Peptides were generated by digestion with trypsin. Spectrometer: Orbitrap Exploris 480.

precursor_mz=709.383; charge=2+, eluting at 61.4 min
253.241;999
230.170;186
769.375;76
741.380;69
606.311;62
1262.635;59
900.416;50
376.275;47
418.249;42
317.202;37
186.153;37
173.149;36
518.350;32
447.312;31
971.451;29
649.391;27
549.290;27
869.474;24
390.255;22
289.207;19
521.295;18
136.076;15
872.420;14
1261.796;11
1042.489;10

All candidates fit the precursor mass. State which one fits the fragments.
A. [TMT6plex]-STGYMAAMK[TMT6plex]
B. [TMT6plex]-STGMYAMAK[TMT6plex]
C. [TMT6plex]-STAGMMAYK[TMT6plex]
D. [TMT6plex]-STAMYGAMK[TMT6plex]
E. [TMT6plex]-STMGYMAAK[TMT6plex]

Option: E; peptide: [TMT6plex]-STMGYMAAK[TMT6plex]. b and y ions matched in the spectrum: 6 for A, 9 for B, 4 for C, 4 for D and 13 for E.

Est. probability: 0.99
Fragment assignments:
376.275	y1
447.312	y2
518.350	y3
649.391	y4
869.474	y6
317.202	b1
418.249	b2
549.290	b3
606.311	b4
769.375	b5
900.416	b6
971.451	b7
1042.489	b8
289.207	a1
390.255	a2
521.295	a3
741.380	a5
872.420	a6
136.076	imm(Y)
230.170	cleaved tag